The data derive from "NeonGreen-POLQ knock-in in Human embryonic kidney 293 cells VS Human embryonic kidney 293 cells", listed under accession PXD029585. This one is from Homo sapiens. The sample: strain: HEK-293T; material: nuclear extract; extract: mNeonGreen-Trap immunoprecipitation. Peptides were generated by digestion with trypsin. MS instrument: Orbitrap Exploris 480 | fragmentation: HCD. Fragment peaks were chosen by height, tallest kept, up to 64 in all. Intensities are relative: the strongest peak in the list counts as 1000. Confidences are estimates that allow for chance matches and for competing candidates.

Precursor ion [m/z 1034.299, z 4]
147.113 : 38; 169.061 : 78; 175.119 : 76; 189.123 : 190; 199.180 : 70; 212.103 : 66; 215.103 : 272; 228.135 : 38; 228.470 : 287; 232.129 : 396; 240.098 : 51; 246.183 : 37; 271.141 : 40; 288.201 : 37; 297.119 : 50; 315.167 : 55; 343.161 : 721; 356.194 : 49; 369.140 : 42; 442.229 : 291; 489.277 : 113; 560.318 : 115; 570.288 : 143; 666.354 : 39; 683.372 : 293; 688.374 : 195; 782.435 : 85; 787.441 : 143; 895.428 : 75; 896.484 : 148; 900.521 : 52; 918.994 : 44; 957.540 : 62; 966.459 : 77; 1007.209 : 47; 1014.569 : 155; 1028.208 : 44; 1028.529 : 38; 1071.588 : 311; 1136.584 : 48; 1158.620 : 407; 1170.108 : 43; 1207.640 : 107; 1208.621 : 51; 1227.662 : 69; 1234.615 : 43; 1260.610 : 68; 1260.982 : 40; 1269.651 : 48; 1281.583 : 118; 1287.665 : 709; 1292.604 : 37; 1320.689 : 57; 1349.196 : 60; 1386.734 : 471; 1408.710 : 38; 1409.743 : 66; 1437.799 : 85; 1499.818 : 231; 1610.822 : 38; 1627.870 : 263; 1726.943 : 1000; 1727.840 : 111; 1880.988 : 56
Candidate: LLEGEESRISLPLPNFSSLNLRETNLDSLPLVDTHSK
Confidence: 60%
Other candidates: something else, 40%
Neutral mass: 4133.167 Da
Fragment assignments: 147.113 -> y1 | 896.484 -> y8 | 1170.108 -> y21^2 | 1349.196 -> y24^2 | 1227.662 -> b11 | 1437.799 -> b13 | 1880.988 -> y34-H2O^2 | 199.180 -> a2